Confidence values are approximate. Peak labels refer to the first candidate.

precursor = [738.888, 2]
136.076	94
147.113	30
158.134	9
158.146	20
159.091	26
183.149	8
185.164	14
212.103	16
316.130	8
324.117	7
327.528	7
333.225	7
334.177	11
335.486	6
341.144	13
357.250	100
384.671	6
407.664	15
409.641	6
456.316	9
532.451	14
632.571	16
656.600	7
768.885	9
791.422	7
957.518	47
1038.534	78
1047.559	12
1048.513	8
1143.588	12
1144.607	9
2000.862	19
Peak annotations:
y3+	357.250
imm. Y	136.076
y8+	957.518
y1+	147.113
imm. W	159.091
y9+	1143.588
b3+	334.177
y4+	456.316
Putative peptide: LGYWNQQMVPIK [good, 90%]
PTMs: none | Elemental formula: C69H105N17O17S | Theoretical neutral mass: 1475.7595 Da | Explained intensity: 51% | Source protein: Transcription elongation factor SPT5 (SUPT5H, O00267) | Location: 247-258 | Order not fixed by the main ion series: L1-Y3, N5-M8, P10-I11

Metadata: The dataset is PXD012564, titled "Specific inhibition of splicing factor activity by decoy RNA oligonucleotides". The sample was taken from Homo sapiens. Recorded for this sample: strain: HEK293; material: nuclear extract; extract: biotinylated RNA oligonucleotide pull-down. The sample was digested using trypsin. Measured on Q Exactive. The peak lists were processed by MaxQuant, which moves fragments of known charge to their 1+ m/z.